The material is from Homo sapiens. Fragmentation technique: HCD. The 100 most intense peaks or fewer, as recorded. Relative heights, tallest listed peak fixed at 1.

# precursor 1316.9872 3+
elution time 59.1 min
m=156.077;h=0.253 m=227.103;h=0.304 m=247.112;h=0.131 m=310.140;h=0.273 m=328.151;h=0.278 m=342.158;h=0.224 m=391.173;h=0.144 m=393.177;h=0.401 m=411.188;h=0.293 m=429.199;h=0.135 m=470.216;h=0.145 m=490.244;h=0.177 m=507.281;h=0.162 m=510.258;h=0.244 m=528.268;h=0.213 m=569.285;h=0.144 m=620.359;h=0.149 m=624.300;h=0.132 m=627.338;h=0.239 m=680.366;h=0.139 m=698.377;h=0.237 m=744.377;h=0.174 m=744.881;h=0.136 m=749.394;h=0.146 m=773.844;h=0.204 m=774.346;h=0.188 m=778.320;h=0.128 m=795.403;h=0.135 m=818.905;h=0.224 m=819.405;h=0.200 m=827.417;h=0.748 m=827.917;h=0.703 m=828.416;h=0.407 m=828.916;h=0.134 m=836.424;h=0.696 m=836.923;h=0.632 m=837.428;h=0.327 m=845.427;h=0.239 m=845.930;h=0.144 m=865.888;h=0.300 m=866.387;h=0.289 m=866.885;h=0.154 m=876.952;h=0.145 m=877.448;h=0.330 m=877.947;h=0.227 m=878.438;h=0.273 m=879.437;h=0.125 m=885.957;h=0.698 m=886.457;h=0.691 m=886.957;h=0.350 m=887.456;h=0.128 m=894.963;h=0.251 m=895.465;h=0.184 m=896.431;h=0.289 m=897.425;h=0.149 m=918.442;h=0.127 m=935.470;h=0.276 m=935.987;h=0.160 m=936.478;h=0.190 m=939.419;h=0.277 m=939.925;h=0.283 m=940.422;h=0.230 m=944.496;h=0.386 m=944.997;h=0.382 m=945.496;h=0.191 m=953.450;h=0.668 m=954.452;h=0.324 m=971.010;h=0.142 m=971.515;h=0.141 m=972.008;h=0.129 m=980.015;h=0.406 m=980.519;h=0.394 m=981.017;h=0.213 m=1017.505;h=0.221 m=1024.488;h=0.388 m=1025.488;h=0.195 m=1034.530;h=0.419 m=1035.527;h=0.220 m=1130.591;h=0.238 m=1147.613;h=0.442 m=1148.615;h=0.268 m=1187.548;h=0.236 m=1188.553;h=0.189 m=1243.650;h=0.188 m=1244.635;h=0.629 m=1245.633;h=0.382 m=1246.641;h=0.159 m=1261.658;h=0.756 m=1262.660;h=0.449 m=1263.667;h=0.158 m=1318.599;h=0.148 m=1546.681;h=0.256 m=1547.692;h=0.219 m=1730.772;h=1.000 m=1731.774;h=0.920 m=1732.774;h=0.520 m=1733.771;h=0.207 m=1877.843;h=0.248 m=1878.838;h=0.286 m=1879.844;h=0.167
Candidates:
1. QHAAVLEEGVLNPETTVVAIFPSPMMYAGPTEVQWH - secure
Chemical formula: C179H270N44O53S2
Matched intensity: 79%
Backbone bonds with an ion: 22 of 35
Order taken from the database: Q1-E7, G9-V10, P13-E14, P22-S23, P24-M25, P30-E32
Peak labels:
156.077: y1+
227.103: int PE
310.140: int PET-H2O
328.151: int PET
342.158: y2+
391.173: b4-NH3+
429.199: int LEEG
470.216: y3+
490.244: b5-NH3+
528.268: int PETTV
569.285: y4+
627.338: int PETTVV
744.377: b14++
744.881: b14++ isotope
749.394: b7+
773.844: y13++
774.346: y13++ isotope
836.424: b16-H2O++
836.923: b16-H2O++ isotope
837.428: b16-H2O++ 2nd isotope
845.427: b16++
845.930: b16++ isotope
865.888: y15++
866.387: y15++ isotope
866.885: y15++ 2nd isotope
878.438: b8+
879.437: b8+ isotope
885.957: b17-H2O++
886.457: b17-H2O++ isotope
886.957: b17-H2O++ 2nd isotope
887.456: b17-H2O++ 3rd isotope
894.963: b17++
895.465: b17++ isotope
896.431: y7+
935.987: b18-NH3++
939.419: y16++
939.925: y16++ isotope
940.422: y16++ 2nd isotope
944.496: b18++
944.997: b18++ isotope
945.496: b18++ 2nd isotope
953.450: y8+
954.452: y8+ isotope
971.010: b19-H2O++
971.515: b19-H2O++ isotope
972.008: b19-H2O++ 2nd isotope
980.015: b19++
980.519: b19++ isotope
981.017: b19++ 2nd isotope
1017.505: b10-NH3+
1024.488: y9+
1025.488: y9+ isotope
1034.530: b10+
1035.527: b10+ isotope
1130.591: b11-NH3+
1147.613: b11+
1148.615: b11+ isotope
1187.548: y10+
1188.553: y10+ isotope
1243.650: b12-H2O+
1244.635: b12-NH3+
1245.633: b12-NH3+ isotope
1246.641: b12-NH3+ 2nd isotope
1261.658: b12+
1262.660: b12+ isotope
1263.667: b12+ 2nd isotope
1318.599: y11+
1546.681: y13+
1547.692: y13+ isotope
1730.772: y15+
1731.774: y15+ isotope
1732.774: y15+ 2nd isotope
1733.771: y15+ 3rd isotope
1877.843: y16+
1878.838: y16+ isotope
1879.844: y16+ 2nd isotope